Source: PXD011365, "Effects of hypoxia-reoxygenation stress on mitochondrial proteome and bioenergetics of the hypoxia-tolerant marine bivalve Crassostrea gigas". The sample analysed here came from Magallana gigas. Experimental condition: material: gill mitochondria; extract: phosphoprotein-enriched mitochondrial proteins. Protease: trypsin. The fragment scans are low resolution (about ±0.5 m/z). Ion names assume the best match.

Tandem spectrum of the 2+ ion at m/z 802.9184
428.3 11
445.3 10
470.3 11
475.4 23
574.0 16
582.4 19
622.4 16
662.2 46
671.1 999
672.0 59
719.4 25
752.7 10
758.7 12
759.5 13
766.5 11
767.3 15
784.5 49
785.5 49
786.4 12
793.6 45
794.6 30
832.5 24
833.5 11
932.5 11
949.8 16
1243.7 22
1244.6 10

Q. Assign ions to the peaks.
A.
445.3	y4
719.4	y6
832.5	y7
1243.7	y11
671.1	y12²⁺
833.5	y7 13C
1244.6	y11 13C

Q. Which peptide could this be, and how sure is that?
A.
- TYPPNTVIHHNVGR, probability 99%

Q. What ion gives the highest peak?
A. Identity of m/z 671.1: y12²⁺ - the last 12 residues (PPNTVIHHNVGR), charge 2+.

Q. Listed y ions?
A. y4, y6, y7, y11 and y12.